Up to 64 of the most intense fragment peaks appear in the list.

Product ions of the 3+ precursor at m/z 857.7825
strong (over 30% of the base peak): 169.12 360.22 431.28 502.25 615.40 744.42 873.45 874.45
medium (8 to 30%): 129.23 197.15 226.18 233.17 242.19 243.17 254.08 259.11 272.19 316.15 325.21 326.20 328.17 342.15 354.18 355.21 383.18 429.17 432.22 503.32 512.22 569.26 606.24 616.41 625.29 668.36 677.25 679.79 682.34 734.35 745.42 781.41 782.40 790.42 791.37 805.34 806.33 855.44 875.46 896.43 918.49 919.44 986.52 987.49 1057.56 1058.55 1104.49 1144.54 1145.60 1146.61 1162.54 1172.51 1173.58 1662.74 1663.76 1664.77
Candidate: VGPVEWLKPYTEDAIEELAAGGVK (0.99)
Chemical formula: C118H183N27O37; Calculated mass: 2570.3268 Da; Bond coverage: 13 of 23; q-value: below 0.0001; From protein: Ferrochelatase (hemH, Q10WR6); Protein's organism: Trichodesmium erythraeum; Measured neutral mass: 2570.326 Da
Identified fragments:
a3	226.18
b3	254.08
a4	325.21
y4-H2O	342.15
y4	360.22
y5	431.28
y5 13C	432.22
y6	502.25
y6 13C	503.32
y7	615.40
b6	668.36
y8	744.42
y8 13C	745.42
b7	781.41
b7 13C	782.40
y9-H2O	855.44
y9	873.45
y9 13C	874.45
y17^2	896.43
y10	986.52
y11	1057.56
y11 13C	1058.55
y12	1172.51
y16	1662.74

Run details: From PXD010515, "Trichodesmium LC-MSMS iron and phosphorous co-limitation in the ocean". Organism(s): Trichodesmium erythraeum IMS101. Recorded for this sample: strain: IMS101. Cleaved with trypsin. Analysis was carried out on Orbitrap Fusion. Fragment tolerance: 0.5 m/z.